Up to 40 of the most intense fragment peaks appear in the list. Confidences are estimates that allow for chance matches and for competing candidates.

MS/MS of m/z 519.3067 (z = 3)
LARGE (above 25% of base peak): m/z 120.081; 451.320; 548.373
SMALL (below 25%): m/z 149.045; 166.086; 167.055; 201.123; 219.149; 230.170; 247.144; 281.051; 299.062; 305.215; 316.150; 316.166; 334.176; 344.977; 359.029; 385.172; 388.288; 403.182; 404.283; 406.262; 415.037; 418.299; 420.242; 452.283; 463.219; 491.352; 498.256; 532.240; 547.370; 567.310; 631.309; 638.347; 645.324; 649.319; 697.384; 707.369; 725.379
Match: FVSISDLFVPK[+304.2071]
Match confidence: near certain, 99%
Mods: a TMTpro tag on K11 | Theoretical neutral mass: 1554.8982 Da | Species: Mus musculus | Measured neutral mass: 1554.898 Da | Stretches of unproven order: F1-V2, I4-D6, L7-V9
Labelled peaks: 120.081 Imm-F | 201.123 int(SI) | 219.149 a2 | 247.144 b2 | 305.215 whole tag | 316.150 int(ISD) | 316.166 b3-H2O | 334.176 b3 | 403.182 int(SISD) | 451.320 y1 | 463.219 int(SDLF) | 548.373 y2 | 631.309 b6-H2O | 649.319 b6

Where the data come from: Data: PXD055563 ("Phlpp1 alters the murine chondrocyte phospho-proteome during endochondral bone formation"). Organism: Mus musculus. The sample: material: chondrocytes; extract: total protein (unenriched); fraction: 08. The proteins had been digested by trypsin. The measurements were made on Orbitrap Fusion Lumos.